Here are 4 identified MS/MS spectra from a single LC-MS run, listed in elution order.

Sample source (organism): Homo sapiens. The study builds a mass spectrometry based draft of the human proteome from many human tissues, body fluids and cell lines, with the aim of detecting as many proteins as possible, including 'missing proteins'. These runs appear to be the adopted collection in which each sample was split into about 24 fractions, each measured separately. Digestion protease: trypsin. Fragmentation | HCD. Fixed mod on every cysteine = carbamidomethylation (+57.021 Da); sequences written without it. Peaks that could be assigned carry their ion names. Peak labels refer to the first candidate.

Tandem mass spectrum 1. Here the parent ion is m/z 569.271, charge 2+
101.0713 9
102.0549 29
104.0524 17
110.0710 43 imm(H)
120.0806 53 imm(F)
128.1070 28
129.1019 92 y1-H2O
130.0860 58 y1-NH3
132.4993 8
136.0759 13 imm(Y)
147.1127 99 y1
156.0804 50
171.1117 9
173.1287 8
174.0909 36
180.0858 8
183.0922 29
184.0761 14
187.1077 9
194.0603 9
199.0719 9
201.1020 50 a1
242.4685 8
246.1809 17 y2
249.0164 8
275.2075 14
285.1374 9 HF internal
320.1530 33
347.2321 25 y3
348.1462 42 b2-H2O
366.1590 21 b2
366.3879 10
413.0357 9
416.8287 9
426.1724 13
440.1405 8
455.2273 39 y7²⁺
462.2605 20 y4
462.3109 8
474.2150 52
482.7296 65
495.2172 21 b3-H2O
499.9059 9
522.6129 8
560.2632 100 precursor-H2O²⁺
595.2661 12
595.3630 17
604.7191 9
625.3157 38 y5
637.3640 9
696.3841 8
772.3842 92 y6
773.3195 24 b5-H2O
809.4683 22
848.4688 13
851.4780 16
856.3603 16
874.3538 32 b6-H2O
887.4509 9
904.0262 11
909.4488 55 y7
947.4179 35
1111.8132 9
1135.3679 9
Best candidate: [Acetyl]-WHFYDTVK
Confidence in the match: 99%
Other candidates: nothing close
Modified residues: acetylation on the N-terminus

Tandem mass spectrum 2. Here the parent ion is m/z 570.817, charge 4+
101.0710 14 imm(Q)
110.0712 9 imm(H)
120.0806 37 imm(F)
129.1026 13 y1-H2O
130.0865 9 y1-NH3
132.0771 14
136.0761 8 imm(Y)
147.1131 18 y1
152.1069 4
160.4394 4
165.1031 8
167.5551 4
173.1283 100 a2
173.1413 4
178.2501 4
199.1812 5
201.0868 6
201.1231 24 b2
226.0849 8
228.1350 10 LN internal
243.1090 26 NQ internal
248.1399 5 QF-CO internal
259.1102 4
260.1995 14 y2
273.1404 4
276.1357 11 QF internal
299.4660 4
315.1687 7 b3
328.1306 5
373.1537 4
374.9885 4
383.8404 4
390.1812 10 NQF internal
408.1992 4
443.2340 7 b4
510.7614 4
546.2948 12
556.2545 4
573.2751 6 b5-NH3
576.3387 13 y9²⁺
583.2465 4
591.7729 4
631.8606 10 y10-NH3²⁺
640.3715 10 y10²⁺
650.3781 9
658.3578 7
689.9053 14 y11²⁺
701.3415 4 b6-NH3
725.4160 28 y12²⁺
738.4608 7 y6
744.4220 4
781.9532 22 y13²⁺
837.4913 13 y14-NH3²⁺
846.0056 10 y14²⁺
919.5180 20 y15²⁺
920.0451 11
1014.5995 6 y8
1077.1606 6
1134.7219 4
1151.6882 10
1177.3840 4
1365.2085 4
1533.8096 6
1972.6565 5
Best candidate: SLNQFQIAVQHYLHELVIK
Confidence in the match: 99%
Other candidates: nothing close
Modified residues: none

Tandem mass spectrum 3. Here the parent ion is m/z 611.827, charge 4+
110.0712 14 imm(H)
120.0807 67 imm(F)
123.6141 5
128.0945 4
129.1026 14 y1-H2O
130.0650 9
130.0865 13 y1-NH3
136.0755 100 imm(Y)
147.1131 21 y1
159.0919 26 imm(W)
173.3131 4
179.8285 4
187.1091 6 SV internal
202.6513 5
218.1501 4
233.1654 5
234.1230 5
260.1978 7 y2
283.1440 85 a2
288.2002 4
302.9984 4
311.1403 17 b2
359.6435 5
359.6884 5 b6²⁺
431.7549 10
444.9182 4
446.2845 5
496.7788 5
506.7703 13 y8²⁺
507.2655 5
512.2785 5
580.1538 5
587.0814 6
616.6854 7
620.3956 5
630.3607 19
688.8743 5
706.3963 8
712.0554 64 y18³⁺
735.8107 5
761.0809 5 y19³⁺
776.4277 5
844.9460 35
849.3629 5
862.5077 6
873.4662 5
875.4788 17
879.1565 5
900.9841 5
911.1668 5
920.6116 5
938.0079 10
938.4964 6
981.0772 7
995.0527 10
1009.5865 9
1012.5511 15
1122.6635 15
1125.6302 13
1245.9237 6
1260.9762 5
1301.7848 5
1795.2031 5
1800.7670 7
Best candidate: YFPGRPLVQNFLHSVNEWLK
Confidence in the match: 90%
Other candidates: nothing close
Modified residues: none

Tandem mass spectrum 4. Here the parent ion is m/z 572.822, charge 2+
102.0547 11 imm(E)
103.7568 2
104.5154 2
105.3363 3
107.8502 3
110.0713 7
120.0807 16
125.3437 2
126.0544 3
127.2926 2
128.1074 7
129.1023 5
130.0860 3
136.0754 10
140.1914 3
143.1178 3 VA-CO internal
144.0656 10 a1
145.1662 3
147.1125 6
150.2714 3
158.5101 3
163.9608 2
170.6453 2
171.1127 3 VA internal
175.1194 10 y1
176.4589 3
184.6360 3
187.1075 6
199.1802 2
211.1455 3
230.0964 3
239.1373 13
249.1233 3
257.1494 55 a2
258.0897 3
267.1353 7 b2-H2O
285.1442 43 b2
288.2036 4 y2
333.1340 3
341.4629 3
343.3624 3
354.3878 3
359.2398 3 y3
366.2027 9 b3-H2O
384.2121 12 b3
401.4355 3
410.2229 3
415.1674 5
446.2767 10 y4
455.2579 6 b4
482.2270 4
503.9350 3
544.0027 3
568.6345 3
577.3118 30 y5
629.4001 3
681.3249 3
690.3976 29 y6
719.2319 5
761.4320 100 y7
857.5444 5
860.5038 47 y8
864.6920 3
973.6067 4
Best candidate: [Acetyl]-ELVALMSAIR
Confidence in the match: 99%
Other candidates: nothing close
Modified residues: acetylation on the N-terminus